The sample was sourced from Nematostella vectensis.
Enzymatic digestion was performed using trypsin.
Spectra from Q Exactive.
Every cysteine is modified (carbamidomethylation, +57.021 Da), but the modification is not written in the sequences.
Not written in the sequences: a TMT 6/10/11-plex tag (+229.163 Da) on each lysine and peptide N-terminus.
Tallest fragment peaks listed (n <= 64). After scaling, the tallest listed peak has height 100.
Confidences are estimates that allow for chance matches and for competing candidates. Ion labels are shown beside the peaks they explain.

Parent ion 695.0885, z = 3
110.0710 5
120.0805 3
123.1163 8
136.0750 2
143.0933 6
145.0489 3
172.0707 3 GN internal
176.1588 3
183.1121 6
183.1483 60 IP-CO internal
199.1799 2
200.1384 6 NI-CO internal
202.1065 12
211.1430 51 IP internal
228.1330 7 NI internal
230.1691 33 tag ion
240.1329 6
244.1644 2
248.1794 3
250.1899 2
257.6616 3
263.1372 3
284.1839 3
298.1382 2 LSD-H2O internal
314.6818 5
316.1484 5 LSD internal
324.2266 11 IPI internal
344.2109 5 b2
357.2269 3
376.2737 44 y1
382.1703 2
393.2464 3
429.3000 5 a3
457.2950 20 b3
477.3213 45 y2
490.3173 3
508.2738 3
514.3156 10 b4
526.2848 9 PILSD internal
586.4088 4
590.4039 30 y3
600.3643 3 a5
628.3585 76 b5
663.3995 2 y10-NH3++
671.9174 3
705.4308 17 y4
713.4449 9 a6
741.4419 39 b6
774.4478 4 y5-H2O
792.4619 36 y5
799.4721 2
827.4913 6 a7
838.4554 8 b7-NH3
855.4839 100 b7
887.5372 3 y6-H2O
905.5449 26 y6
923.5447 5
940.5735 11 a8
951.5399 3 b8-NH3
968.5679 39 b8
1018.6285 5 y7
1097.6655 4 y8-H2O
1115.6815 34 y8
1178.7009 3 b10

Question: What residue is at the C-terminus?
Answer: The residue is lysine (K).

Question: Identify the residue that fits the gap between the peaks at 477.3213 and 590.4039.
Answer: The gap amounts to 113.0826; the matching residue is leucine or isoleucine (L/I) at residue mass 113.0841.

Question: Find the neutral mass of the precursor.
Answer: 2082.244 Da, obtained as 3 × (m/z − 1.00728).

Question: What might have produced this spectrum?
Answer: GGIGNINIPILSDLTK
How sure: 99%

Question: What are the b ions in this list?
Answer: b2, b3, b4, b5, b6, b7, b8 and b10.

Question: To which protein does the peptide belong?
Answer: thioredoxin-dependent peroxiredoxin (NEMVEDRAFT_v1g198315, A7RK73), residues 93 to 108.

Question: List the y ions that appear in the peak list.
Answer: y1, y2, y3, y4, y5, y6, y7 and y8.